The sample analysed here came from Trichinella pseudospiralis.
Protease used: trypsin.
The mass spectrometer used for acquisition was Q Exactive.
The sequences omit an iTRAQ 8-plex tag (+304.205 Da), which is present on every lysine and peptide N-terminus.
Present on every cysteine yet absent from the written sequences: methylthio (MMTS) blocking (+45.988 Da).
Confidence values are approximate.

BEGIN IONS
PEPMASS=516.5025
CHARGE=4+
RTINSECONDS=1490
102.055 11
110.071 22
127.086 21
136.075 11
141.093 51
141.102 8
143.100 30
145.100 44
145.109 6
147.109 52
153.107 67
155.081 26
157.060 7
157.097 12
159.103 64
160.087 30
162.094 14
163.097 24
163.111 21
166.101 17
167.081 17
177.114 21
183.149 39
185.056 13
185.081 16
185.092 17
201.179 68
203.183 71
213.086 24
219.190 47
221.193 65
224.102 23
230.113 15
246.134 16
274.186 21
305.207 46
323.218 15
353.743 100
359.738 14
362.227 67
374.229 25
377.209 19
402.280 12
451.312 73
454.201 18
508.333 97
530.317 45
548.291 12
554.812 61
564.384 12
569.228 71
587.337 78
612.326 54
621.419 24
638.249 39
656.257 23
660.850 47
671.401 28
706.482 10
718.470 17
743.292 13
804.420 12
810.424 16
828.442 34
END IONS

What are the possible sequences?
CDSSPDSAEDVRK
Reliability: 99%

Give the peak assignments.
451.312 = y1 | 706.482 = y3 | 353.743 = y3 2+ | 554.812 = y7 2+ | 612.326 = y8 2+ | 660.850 = y9 2+ | 454.201 = b1 | 569.228 = b2 | 656.257 = b3 | 743.292 = b4 | 638.249 = b3-H2O | 102.055 = imm(E) | 305.207 = cleaved tag